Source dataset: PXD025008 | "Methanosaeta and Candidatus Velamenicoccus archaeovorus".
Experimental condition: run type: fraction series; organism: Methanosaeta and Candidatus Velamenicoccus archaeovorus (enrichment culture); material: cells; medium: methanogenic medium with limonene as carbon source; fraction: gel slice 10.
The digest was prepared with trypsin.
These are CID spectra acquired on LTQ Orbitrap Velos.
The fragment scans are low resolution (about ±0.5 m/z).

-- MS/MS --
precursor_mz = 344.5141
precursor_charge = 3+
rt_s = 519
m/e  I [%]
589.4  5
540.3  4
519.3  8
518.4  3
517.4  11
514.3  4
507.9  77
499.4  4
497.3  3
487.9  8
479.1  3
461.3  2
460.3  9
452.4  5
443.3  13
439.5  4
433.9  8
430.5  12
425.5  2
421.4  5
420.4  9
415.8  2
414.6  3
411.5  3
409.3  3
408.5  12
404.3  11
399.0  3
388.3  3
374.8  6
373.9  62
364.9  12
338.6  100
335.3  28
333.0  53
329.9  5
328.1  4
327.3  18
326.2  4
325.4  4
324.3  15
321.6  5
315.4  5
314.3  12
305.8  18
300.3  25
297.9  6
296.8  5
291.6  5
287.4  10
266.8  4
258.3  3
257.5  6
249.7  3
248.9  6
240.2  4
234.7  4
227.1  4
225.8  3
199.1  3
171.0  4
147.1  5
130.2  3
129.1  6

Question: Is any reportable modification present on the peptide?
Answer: None.

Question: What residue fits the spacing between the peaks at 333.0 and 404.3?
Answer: That is a gap of 71.3, so it matches alanine (A) (residue mass 71.0).

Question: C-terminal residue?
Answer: Lysine (K)

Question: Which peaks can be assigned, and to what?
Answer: y1 at 147.1, b5-H2O++ at 305.8, y5++ at 324.3, y2 at 333.0, precursor-H2O+++ at 338.6, y3 at 404.3, b7++ or y7-H2O++ at 443.3, y4 at 519.3

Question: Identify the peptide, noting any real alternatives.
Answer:
1. QKQQDAWK [0.99]

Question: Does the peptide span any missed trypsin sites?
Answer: After K2; 1 in total.

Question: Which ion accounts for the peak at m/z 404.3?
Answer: m/z 404.3 represents y3, namely the last 3 residues (AWK), charge 1+.